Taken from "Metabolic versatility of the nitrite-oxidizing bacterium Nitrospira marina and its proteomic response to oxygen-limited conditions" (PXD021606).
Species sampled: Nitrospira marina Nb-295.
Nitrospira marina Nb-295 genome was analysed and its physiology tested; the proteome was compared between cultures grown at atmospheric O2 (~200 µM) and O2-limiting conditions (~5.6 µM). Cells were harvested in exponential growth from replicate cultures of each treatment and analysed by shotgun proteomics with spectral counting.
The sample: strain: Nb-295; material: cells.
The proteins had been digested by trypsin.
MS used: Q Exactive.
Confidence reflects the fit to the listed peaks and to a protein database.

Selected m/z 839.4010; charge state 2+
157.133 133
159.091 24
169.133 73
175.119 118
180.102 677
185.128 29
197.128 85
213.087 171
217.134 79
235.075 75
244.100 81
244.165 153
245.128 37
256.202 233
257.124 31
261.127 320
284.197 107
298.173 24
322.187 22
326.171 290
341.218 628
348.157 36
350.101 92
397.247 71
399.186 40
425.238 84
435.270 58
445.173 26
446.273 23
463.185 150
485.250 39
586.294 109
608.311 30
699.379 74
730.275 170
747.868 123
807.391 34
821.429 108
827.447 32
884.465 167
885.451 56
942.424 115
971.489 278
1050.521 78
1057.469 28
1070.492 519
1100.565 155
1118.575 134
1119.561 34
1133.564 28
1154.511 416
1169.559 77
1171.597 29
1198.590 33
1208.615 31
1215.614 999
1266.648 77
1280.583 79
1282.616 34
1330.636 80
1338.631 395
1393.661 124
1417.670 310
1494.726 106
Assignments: no assignments
Best hit: no peptide assigned
Neutral mass: 1676.787 Da